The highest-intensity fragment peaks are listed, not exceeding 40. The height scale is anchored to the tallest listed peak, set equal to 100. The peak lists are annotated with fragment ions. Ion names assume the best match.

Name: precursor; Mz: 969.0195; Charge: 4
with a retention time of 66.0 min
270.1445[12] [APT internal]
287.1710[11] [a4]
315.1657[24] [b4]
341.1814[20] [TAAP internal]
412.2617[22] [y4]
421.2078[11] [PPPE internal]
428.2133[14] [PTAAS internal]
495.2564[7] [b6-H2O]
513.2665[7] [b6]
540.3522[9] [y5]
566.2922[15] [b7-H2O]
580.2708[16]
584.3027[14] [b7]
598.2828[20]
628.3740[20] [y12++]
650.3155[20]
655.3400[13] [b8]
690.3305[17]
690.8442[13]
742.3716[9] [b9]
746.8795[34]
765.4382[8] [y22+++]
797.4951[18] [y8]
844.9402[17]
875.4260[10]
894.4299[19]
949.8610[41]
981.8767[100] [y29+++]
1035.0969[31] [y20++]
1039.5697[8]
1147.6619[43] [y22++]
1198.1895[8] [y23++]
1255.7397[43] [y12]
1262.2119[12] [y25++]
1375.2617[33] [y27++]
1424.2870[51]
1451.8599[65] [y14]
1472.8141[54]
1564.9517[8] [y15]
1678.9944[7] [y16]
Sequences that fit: {"ATAAPTAASSTPPPEGATPQPGVHNLPVPTLFGTVKPAPK": "90%"}
PTMs: none
Elemental formula: C175H278N46O53
Intensity explained: 65%
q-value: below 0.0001

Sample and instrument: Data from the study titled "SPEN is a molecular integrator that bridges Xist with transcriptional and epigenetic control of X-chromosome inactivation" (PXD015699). The sample analysed here came from Mus musculus. The study asks how the Xist-binding protein SPEN mediates gene silencing during X-chromosome loss of activity in mouse embryos and embryonic stem cells. Proteomics after GFP-trap pull-down from nuclear extracts was used to identify protein partners of SPEN's SPOC domain. Recorded for this sample: material: nuclear extract; extract: GFP-trap immunoprecipitate. Protein cleavage by trypsin. The measurements used Q Exactive HF-X as the mass spectrometer and HCD for fragmentation.